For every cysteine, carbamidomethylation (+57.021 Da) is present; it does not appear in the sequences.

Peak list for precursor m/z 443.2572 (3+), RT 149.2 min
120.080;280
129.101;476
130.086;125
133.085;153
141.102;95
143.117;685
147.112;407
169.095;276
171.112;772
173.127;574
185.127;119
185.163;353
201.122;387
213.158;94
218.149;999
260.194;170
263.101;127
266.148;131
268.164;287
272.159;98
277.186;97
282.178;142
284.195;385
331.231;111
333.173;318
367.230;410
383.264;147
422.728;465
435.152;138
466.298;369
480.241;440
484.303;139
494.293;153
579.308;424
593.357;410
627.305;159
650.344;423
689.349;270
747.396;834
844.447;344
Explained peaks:
imm(F)	120.080
y1-H2O	129.101
y1-NH3	130.086
internal PA-CO	141.102
a2	143.117
y1	147.112
internal PA	169.095
b2	171.112
internal AL	185.127
internal LV-CO	185.163
y2-NH3	201.122
internal LV	213.158
y2	218.149
internal FD	263.101
internal PPA	266.148
internal PAV	268.164
b3	284.195
y3	333.173
b4	383.264
y8²⁺	422.728
b5-H2O	466.298
y4	480.241
b5	484.303
y5	579.308
internal PPAVFD	627.305
y6	650.344
y7	747.396
y8	844.447
Likeliest peptide: VALVTPPAVFDAK (confidence 0.99)
Formula: C63H102N14O17
Monoisotopic mass: 1326.7547 Da
Matched intensity: 79%
Bond coverage: 11 of 12
Source protein: Annexin A3 (ANXA3, P12429)
Location: 85-97
Taxon: Homo sapiens

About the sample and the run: Sample from Homo sapiens. Sample conditions: material: colorectal tissue, microdissected cells (FFPE); clinical group: adenoma. The fragments were produced by HCD.